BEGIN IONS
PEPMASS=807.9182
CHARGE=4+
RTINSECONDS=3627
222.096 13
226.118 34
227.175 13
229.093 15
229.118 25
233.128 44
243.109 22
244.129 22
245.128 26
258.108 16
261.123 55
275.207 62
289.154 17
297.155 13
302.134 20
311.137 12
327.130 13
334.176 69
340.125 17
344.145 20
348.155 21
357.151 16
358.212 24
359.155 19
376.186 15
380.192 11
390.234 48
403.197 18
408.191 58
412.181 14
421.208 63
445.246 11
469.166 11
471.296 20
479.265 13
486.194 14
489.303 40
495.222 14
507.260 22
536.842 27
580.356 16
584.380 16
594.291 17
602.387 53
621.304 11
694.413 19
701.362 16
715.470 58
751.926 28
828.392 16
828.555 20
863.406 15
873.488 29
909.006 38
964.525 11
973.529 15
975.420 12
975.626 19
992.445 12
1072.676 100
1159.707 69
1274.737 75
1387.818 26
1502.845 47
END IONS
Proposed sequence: GYLSPYFVNNQEAGSVDLDSPFILLVDKK [0.99]
Modifications: none
Calculated mass: 3227.6390 Da
Precursor error: +1.4 ppm
Intensity explained: 86%
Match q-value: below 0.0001
Protein: Chaperonin GroEL (groL1, B6ENX0)
Precursor neutral mass: 3227.644 Da
Fragment annotation: internal IL = 227.175, internal NN = 229.093, internal DL = 229.118, internal PY-CO = 233.128, internal NQ = 243.109, internal DK = 244.129, internal PF = 245.128, internal QE = 258.108, internal PY = 261.123, y2+ = 275.207, internal SVD = 302.134, internal YF = 311.137, b3+ = 334.176, internal DLD = 344.145, internal SPY = 348.155, internal NNQ = 357.151, internal PFI = 358.212, internal GSVD = 359.155, y3+ = 390.234, b4-H2O+ = 403.197, internal PYF = 408.191, b4+ = 421.208, internal SPFI = 445.246, y4-H2O+ = 471.296, internal NNQE = 486.194, y4+ = 489.303, internal SPYF = 495.222, internal PYFV = 507.260, y9++ = 536.842, y10++ = 580.356, y5-H2O+ = 584.380, y5+ = 602.387, internal PYFVN = 621.304, y12++ = 694.413, y6+ = 715.470, y13++ = 751.926, b7+ = 828.392, y7+ = 828.555, y16++ = 873.488, y17++ = 909.006, y18-H2O++ = 964.525, y18++ = 973.529, y8+ = 975.626, y9+ = 1072.676, y10+ = 1159.707, y11+ = 1274.737, y12+ = 1387.818, y13+ = 1502.845

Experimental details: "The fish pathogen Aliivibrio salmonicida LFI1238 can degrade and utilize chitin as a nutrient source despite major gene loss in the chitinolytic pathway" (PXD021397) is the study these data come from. The sample derives from Aliivibrio salmonicida LFI1238. Experimental condition: strain: LFI1238; medium: minimal medium with 1% beta-chitin as sole carbon source; time: mid-exponential phase. The enzyme used for digestion was trypsin. Peptides were fragmented with HCD and the spectra were recorded on Q Exactive.